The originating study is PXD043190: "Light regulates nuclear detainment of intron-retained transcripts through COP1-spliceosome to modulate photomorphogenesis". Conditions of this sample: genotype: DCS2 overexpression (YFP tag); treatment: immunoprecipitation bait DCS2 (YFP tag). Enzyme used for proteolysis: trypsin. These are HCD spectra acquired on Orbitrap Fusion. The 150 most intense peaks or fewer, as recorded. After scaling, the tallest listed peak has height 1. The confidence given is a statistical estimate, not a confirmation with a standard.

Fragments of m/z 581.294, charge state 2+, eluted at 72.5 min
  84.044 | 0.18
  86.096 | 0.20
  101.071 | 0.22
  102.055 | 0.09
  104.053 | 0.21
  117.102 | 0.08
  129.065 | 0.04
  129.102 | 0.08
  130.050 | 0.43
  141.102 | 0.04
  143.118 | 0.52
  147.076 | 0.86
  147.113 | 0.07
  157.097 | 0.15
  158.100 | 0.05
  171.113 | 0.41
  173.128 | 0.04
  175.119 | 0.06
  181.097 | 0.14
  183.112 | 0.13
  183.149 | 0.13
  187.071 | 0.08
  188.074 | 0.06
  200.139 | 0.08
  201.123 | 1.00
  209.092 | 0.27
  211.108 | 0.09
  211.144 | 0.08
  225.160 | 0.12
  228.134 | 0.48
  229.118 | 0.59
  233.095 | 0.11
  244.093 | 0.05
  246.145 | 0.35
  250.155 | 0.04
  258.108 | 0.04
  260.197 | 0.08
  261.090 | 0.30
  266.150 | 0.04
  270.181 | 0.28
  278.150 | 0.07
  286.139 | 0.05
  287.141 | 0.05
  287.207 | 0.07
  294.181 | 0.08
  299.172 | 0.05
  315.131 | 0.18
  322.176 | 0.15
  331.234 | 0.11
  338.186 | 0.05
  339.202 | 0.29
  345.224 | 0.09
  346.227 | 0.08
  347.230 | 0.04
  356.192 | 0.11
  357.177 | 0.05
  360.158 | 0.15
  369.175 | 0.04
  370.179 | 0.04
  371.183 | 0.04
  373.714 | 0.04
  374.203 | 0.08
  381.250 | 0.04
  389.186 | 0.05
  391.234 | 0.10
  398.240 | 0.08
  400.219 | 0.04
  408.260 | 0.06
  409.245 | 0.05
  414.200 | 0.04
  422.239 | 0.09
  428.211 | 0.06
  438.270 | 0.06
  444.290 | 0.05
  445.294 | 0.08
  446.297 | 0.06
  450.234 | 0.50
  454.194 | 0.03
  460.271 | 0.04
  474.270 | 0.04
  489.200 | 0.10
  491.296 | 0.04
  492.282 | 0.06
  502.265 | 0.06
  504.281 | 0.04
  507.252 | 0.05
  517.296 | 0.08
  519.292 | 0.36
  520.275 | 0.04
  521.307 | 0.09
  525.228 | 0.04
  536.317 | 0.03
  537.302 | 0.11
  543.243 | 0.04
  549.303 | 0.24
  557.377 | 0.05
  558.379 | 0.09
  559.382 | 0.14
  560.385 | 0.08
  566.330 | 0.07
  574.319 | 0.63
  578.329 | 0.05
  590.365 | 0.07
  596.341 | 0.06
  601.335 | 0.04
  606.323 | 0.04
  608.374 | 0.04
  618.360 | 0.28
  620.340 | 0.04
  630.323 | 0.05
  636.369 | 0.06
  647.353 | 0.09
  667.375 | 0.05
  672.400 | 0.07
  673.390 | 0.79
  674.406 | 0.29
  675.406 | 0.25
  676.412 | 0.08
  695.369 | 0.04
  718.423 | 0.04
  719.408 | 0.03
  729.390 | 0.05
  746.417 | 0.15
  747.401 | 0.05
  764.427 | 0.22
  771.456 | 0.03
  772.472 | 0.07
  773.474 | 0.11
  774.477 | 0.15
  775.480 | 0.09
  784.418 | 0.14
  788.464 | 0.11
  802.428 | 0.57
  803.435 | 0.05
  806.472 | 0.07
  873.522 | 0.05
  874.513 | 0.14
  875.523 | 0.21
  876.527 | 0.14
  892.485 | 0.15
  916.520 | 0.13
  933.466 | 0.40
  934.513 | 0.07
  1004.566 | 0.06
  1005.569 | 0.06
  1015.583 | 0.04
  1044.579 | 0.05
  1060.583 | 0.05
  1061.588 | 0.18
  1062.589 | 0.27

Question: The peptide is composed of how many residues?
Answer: 11 amino acid residues.

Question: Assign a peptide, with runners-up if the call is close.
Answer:
- DLMEVGGEALK | firm, 99%

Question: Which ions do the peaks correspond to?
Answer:
84.044 imm E-18
86.096 imm L/I
102.055 imm E
104.053 imm M
129.102 y(1)-18
147.113 y(1)
201.123 a(2)
211.108 b(2)-18
229.118 b(2)
244.093 int(GGE)
258.108 int(GEA)
260.197 y(2)
286.139 int(EVG)
315.131 int(GGEA)
331.234 y(3)
360.158 b(3)
460.271 y(4)
489.200 b(4)
517.296 y(5)
574.319 y(6)
673.390 y(7)
784.418 y(8)-18
802.428 y(8)
803.435 y(8) iso1
933.466 y(9)